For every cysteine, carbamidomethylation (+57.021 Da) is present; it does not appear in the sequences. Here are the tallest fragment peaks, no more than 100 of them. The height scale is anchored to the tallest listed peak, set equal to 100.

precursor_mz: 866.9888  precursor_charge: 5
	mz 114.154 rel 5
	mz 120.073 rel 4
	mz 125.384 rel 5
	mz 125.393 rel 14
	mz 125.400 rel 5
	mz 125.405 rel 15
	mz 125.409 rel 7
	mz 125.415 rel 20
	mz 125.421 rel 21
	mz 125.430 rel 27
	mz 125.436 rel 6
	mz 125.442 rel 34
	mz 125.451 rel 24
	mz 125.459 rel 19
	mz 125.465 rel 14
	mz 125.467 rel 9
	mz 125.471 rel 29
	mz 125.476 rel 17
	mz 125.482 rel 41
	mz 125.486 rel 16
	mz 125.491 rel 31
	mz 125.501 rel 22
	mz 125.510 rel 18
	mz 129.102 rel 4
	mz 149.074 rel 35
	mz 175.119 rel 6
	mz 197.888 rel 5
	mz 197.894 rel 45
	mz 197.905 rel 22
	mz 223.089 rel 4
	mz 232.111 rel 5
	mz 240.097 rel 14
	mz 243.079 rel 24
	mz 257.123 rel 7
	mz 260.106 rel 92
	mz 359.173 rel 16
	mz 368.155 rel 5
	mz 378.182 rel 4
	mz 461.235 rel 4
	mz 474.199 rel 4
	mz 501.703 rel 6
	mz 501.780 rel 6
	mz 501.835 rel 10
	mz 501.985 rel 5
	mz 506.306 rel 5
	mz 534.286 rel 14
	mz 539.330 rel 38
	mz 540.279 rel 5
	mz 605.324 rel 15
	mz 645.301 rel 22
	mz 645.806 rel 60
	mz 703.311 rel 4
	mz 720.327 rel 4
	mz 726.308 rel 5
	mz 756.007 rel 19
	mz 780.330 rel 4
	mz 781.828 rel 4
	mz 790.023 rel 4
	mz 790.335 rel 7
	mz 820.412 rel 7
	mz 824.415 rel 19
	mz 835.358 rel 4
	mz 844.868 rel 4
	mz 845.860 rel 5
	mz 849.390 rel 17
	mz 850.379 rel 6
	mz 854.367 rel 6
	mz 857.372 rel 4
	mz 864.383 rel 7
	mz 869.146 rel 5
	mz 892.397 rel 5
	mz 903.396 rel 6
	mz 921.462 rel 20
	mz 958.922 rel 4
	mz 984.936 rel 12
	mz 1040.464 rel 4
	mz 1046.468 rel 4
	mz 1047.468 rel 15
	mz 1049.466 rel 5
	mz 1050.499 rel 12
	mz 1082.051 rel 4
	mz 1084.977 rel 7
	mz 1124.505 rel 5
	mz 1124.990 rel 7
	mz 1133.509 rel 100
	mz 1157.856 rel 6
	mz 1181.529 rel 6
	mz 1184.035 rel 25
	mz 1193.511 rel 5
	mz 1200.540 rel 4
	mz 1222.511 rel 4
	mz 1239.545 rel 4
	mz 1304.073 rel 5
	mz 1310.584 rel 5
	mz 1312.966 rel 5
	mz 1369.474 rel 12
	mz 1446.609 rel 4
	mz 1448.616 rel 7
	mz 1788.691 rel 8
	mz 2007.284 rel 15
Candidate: MQVDQEEPHVEEQQQQTPAENKAESEEMETSQAGSKDK picked at isotope +1
Confidence in the match: 0.90
Modifications: none | Formula: C174H277N51O74S2 | Monoisotopic mass: 4328.8921 Da | Matched intensity: 35% | From protein: Heat shock 70 kDa protein 4 (HSPA4, P34932) | Observed mass: 4329.908 Da (M+1 peak) | Residues whose order the peaks leave open: M1-Q2, Q5-E6, E7-V10, N21-A23, E24-S25, S31-Q32, G34-K38
Interpreted peaks:
129.102  y1-H2O+
232.111  a2+
243.079  b2-NH3+
257.123  int(QAG)
260.106  b2+
359.173  b3+
461.235  y9++
474.199  b4+
534.286  y5+
540.279  int(PAENK)
605.324  y6+
720.327  y13++
726.308  b12++
756.007  y21+++
781.828  b13-NH3++
790.335  b13++
820.412  y8+
845.860  b14-NH3++
854.367  b14++
892.397  b23+++
921.462  y9+
984.936  y18++
1040.464  y19-H2O++
1046.468  y28+++
1049.466  y19++
1050.499  y10+
1084.977  y20++
1124.505  y21-H2O++
1124.990  y21-NH3++
1133.509  y21++
1181.529  y11+
1184.035  y22++
1193.511  b10+
1200.540  y32+++
1239.545  y23-NH3++
1310.584  y12+

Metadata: Sample from Homo sapiens. Sample conditions: material: Burkitt lymphoma cells; extract: whole proteome; method: Q Exactive LC-MS/MS. Peptides were produced with trypsin as the protease. Fragmentation: HCD.